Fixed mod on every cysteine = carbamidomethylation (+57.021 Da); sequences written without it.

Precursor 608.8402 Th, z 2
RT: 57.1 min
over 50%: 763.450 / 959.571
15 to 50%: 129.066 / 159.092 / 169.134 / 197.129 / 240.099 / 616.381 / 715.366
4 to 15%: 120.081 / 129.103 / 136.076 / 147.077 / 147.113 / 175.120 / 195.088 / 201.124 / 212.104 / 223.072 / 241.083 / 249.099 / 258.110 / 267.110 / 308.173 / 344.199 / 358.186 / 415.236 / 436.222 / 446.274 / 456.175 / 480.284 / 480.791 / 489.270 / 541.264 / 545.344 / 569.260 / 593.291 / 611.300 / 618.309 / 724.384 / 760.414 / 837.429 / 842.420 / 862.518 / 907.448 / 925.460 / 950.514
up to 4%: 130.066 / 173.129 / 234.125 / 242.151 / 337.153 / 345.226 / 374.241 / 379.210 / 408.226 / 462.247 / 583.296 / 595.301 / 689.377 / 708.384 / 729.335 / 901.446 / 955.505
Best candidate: EQPVFAVTGLR
Posterior probability: 0.99
Bond coverage: 8 of 10
Protein's organism: Zalophus californianus
Peak labels:
120.081,F immonium
169.134,int. PV-CO
173.129,int. VT-CO
175.120,y1
197.129,int. PV
201.124,int. VT
240.099,b2-H2O
241.083,b2-NH3
258.110,b2
337.153,b3-H2O
344.199,int. PVF
345.226,y3
415.236,int. PVFA
436.222,b4-H2O
446.274,y4
545.344,y5
616.381,y6
763.450,y7
862.518,y8
959.571,y9
Likely interfering peptide: EHLELFWSR, charge 2, m/z 608.81; its peaks: b2 267.110, y4 595.301, y5 708.384, y6 837.429, y7 950.514

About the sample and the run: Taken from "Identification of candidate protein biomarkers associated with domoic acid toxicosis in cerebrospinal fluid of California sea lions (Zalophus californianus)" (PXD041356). The sample was taken from Zalophus californianus. Experimental condition: material: cerebrospinal fluid; setting: stranded animals in rehabilitation, collected post-mortem. The proteins underwent trypsin digestion. Recorded on Orbitrap Fusion Lumos.